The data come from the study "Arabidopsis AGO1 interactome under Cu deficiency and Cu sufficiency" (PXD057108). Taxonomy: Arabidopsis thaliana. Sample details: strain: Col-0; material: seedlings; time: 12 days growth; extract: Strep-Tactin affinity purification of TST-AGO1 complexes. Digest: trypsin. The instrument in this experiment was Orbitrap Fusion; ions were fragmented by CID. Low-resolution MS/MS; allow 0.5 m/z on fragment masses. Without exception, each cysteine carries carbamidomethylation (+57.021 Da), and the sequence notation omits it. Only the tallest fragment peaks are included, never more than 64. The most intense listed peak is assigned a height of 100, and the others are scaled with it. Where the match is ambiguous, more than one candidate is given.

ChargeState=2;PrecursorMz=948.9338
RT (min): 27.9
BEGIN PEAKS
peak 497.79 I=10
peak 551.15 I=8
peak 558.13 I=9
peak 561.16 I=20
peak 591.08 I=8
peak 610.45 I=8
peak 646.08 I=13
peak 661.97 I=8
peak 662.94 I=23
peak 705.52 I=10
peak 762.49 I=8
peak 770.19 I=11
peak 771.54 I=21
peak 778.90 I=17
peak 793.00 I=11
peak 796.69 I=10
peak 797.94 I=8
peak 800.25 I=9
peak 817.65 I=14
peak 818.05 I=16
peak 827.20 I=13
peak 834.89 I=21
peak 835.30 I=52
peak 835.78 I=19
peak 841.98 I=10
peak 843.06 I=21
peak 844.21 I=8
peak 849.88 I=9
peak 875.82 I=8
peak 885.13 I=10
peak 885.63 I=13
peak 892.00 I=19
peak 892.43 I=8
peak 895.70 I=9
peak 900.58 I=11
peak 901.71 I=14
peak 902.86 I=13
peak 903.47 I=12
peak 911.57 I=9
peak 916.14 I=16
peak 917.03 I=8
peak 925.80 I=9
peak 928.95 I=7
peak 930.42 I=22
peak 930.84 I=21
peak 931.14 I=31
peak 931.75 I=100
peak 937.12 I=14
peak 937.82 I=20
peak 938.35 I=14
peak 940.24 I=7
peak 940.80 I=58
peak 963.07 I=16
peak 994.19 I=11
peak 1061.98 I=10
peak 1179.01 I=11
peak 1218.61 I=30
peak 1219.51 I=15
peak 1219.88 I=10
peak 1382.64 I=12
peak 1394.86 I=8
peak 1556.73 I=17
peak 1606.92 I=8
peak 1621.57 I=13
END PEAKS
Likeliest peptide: NNISSYPQETSDREEK
How sure: highly likely, 90%
Modified residues: none
Calculated monoisotopic mass: 1895.8497 Da
Peak labels: y4 = 561.16, y14++ = 835.30, y15++ = 892.00, prec-NH3++ = 940.80, y10 = 1218.61, y10 iso1 = 1219.51, b14 = 1621.57